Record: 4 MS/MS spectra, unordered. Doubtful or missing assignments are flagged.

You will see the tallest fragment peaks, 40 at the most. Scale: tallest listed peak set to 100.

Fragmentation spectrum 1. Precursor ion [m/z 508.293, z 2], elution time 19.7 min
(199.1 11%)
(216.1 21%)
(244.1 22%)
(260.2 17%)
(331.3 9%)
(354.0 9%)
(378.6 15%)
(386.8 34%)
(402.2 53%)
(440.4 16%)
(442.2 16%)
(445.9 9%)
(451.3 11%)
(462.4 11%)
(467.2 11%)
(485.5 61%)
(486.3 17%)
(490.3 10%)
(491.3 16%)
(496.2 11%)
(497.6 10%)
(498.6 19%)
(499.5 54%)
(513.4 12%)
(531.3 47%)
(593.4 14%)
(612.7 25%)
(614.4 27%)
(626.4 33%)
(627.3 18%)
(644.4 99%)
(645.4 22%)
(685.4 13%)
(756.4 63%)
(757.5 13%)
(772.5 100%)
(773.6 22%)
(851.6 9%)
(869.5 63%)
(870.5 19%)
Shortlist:
1. [Carbamidomethyl]-GEKLEAAIK (prob. 85%)
Theoretical neutral mass: 1014.5710 Da
Organism: Staphylococcus aureus
Measured neutral mass: 1014.571 Da
Residues the ladder does not order: none
Fragment assignments: 772.5 = y7; 644.4 = y6; 869.5 = b8; 756.4 = b7; 499.5 = precursor-H2O++; 402.2 = y4; 531.3 = y5; 386.8 = y7++; 614.4 = b5; 244.1 = b2; 773.6 = y7 isotope; 645.4 = y6 isotope; 216.1 = a2; 870.5 = b8 isotope; 260.2 = y2; 757.5 = b7 isotope; 685.4 = b6; 451.3 = y8++; 467.2 = b4-H2O; 331.3 = y3

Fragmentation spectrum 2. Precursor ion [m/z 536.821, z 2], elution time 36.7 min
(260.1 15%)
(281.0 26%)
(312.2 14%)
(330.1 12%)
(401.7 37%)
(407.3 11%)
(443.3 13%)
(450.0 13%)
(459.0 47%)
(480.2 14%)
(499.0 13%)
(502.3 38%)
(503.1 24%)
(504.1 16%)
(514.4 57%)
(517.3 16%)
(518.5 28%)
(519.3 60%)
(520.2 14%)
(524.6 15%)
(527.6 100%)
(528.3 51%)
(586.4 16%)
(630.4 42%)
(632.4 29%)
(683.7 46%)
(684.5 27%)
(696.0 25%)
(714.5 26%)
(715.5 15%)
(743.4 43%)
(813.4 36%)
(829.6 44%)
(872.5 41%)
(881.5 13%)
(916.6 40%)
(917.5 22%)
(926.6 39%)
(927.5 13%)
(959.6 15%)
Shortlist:
1. [Carbamidomethyl]-VSDKINVIK (prob. 80%)
Measured neutral mass: 1071.627 Da
Fragment assignments: 527.6 = precursor-H2O++; 459.0 = y8++; 829.6 = y7; 916.6 = y8; 926.6 = b8; 813.4 = b7; 714.5 = y6; 917.5 = y8 isotope; 586.4 = y5; 260.1 = y2; 715.5 = y6 isotope; 927.5 = b8 isotope

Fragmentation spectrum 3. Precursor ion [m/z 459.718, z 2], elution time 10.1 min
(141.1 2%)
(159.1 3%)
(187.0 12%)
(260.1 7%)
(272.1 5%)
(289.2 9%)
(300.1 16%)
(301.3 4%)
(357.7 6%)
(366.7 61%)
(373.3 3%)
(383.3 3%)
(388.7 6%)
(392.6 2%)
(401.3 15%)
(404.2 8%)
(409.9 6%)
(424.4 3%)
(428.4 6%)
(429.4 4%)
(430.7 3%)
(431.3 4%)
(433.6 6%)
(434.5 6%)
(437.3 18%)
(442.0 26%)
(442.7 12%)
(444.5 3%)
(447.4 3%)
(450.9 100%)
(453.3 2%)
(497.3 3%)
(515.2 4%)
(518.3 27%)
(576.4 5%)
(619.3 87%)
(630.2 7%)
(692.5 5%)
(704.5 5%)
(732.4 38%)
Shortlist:
1. GEITNDNR (prob. 99%)
Theoretical neutral mass: 917.4203 Da
Organism: Staphylococcus aureus
Measured neutral mass: 917.421 Da
Residues the ladder does not order: N7-R8
Fragment assignments: 450.9 = precursor-H2O++; 619.3 = y5; 366.7 = y6++; 732.4 = y6; 518.3 = y4; 300.1 = b3; 401.3 = b4; 187.0 = b2; 289.2 = y2; 404.2 = y3; 630.2 = b6; 431.3 = y7++; 515.2 = b5; 159.1 = a2; 383.3 = b4-H2O; 497.3 = b5-H2O

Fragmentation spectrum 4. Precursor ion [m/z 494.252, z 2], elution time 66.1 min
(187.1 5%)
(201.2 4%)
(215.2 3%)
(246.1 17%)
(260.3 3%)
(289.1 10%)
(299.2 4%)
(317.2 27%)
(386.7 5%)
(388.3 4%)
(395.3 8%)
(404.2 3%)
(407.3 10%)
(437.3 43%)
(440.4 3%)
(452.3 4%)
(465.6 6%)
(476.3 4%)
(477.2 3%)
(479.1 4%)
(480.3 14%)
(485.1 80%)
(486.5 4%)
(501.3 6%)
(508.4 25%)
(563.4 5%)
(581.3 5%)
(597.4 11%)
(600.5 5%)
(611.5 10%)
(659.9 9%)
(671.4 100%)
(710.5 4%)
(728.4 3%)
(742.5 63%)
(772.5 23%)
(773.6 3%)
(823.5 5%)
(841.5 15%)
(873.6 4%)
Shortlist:
1. GGMAYTFLK (prob. 99%)
Theoretical neutral mass: 986.4895 Da
Organism: Staphylococcus aureus
Measured neutral mass: 986.489 Da
Residues the ladder does not order: none
Fragment assignments: 671.4 = y5; 485.1 = precursor-H2O++; 742.5 = y6; 437.3 = y7++; 317.2 = b4; 508.4 = y4; 246.1 = b3; 841.5 = b8; 480.3 = b5; 407.3 = y3; 823.5 = b8-H2O; 581.3 = b6; 563.4 = b6-H2O; 710.5 = b7-H2O; 873.6 = y7; 299.2 = b4-H2O; 452.3 = a5; 260.3 = y2; 728.4 = b7

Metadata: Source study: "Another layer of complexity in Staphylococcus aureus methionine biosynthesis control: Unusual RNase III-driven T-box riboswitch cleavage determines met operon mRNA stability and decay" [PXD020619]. In terms of species, the sample is from Staphylococcus aureus subsp. aureus str. Newman. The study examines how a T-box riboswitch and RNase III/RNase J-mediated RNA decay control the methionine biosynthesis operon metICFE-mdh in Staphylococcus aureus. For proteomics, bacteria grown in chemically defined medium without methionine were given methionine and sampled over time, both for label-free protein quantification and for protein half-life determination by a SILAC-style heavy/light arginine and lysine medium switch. Sample details: strain: Newman; material: cells; medium: chemically defined medium without methionine; treatment: methionine addition after methionine deprivation; dose: 10 mM methionine; time: 240 min after methionine addition; method: Orbitrap Elite, label-free. Digestion protease: trypsin. Precursor fragmentation: CID. Fragments were measured at unit resolution, so match them within 0.5 m/z.